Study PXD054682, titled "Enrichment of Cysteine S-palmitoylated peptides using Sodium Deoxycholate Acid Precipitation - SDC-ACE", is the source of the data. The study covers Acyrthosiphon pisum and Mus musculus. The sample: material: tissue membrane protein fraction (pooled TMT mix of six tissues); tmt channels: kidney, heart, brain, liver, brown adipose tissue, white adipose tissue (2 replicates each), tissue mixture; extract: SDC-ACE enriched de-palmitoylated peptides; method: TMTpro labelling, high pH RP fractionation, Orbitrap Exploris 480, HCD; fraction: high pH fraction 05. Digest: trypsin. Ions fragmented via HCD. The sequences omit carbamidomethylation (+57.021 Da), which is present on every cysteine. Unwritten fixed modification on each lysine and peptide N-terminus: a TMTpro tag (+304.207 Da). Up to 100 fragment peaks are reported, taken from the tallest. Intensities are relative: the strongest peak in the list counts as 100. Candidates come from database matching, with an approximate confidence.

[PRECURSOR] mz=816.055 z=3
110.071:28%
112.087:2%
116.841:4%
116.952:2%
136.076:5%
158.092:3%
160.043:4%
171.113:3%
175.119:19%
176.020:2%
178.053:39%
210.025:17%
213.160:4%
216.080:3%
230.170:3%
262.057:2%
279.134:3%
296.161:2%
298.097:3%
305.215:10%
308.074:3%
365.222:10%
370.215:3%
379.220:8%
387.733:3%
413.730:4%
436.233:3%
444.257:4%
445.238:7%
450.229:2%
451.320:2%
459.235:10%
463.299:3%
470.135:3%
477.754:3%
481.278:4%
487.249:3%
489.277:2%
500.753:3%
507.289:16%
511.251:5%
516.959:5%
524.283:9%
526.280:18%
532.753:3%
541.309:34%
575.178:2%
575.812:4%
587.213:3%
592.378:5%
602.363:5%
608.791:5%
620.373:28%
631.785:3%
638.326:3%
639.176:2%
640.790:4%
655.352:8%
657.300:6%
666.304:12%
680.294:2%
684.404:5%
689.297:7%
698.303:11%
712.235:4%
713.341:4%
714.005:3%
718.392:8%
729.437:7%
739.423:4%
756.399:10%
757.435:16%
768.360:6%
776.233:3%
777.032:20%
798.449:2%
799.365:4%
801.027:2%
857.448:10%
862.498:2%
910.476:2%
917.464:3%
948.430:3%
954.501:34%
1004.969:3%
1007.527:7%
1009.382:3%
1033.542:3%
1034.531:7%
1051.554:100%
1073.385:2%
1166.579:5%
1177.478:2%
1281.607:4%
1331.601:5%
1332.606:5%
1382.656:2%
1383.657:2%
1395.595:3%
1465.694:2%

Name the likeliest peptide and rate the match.
W[Oxidation]LHCM[Oxidation]TDDPPTTNPPTAR
Certainty: 90%
Close rivals: none found

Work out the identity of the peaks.
110.071 -> imm(H); 112.087 -> imm(R-NH3); 158.092 -> y1-NH3; 175.119 -> y1; 296.161 -> internal-PPT; 298.097 -> internal-HC; 305.215 -> tag ion; 308.074 -> internal-CM[Oxidation]; 370.215 -> b3-H2O^2+; 379.220 -> b3^2+; 444.257 -> y4; 450.229 -> b4-H2O^2+; 459.235 -> b4^2+; 477.754 -> y9^2+; 507.289 -> b1; 511.251 -> internal-PPTTN; 524.283 -> y5-NH3; 526.280 -> y10^2+; 532.753 -> b5^2+; 541.309 -> y5; 592.378 -> a2; 602.363 -> b2-H2O; 620.373 -> b2; 631.785 -> b7-H2O^2+; 638.326 -> y6-NH3; 640.790 -> b7^2+; 655.352 -> y6; 689.297 -> b8-H2O^2+; 698.303 -> b8^2+; 729.437 -> a3; 739.423 -> b3-H2O; 756.399 -> y7; 757.435 -> b3; 857.448 -> y8; 917.464 -> b4; 954.501 -> y9; 1033.542 -> y10-H2O; 1034.531 -> y10-NH3; 1051.554 -> y10; 1166.579 -> y11; 1281.607 -> y12; 1331.601 -> b8-CH4SO; 1332.606 -> b8-CH4SO M+1; 1382.656 -> y13; 1383.657 -> y13 M+1; 1395.595 -> b8; 1465.694 -> y14-CH4SO